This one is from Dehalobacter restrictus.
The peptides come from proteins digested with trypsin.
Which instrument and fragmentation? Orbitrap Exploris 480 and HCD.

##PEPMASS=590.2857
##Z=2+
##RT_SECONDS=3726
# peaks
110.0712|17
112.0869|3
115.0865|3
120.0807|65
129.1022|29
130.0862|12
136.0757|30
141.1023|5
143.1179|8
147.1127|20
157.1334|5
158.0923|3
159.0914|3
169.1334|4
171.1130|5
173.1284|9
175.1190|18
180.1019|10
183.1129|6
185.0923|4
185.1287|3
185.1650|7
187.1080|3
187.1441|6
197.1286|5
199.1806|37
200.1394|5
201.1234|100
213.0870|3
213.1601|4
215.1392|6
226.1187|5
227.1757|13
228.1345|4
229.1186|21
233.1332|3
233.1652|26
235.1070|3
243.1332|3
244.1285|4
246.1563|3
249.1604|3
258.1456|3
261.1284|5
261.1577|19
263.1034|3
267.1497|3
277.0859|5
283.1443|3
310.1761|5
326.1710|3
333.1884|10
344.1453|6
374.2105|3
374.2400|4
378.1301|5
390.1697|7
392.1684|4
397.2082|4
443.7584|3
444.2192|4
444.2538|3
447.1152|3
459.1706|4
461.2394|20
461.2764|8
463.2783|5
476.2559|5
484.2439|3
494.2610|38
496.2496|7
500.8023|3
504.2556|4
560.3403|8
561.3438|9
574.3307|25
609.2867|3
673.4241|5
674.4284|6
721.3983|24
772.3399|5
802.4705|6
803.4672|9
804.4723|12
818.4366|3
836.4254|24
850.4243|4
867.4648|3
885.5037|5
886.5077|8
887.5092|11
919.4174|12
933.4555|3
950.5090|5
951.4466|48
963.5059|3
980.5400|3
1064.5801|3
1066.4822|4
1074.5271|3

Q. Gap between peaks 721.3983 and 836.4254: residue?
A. The gap comes to 115.0271. The residue that fits is aspartate (D), residue mass 115.0269.

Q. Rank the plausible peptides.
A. DLDDFIQSAR
Match probability: 99%

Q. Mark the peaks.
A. 112.0869 immonium R-NH3, 120.0807 immonium F, 158.0923 y1-NH3, 175.1190 y1, 201.1234 a2, 229.1186 b2, 246.1563 y2, 333.1884 y3, 344.1453 b3, 378.1301 int(DDF), 444.2192 y4-NH3, 459.1706 b4, 574.3307 y5, 721.3983 y6, 836.4254 y7, 951.4466 y8

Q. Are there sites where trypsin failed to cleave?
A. None were missed.